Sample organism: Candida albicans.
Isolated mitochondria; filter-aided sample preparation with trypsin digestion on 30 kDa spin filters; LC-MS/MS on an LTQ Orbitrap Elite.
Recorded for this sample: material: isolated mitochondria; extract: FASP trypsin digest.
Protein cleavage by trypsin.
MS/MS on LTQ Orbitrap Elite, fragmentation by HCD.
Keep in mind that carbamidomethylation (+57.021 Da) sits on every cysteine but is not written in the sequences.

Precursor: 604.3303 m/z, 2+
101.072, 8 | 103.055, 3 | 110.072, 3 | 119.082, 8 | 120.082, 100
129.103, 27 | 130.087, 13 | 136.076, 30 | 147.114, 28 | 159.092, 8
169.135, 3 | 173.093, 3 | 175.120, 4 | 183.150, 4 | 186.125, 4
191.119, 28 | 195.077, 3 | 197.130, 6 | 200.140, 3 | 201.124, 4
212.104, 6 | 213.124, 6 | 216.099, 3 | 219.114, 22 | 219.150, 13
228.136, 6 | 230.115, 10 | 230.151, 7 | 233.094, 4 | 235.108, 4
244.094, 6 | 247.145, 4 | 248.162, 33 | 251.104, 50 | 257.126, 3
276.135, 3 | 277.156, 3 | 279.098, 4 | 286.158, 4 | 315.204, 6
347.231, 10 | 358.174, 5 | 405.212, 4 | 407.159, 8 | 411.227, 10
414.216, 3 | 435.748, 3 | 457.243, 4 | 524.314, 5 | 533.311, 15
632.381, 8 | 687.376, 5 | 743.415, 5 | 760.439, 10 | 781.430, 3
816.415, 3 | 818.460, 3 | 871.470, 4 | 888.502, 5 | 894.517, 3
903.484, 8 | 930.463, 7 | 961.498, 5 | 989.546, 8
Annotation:
y1	147.114
y2	248.162
y3	347.231
y4	533.311
y5	632.381
y6	760.439
y7	888.502
y8	989.546
b2	219.114
y1-H2O	129.103
y1-NH3	130.087
y2-H2O	230.151
y6-NH3	743.415
y7-NH3	871.470
y7-H2O++	435.748
a2	191.119
internal AT	173.093
internal QV-CO	200.140
internal VT	201.124
internal TQ-H2O	212.104
internal QV	228.136
internal TQ	230.115
internal QQ	257.126
internal VW	286.158
internal TQQ	358.174
internal QVW	414.216
internal TQQV	457.243
immonium Q	101.072
immonium F	120.082
immonium W	159.092
Suggested sequence: FATQQVWVTK
Confidence in the match: 99%
Modified residues: none | Formula: C57H86N14O15 | Calculated monoisotopic mass: 1206.6397 Da | Cleavages seen: 8 of 9 | Organism: Candida albicans | Observed mass: 1206.646 Da | Stretches of unproven order: F1-A2
Probable second peptide in the scan: DYNEYLYTK [z=2] - b2 279.098, y3 411.227, y4 524.314, y5 687.376, y6 816.415, y7 930.463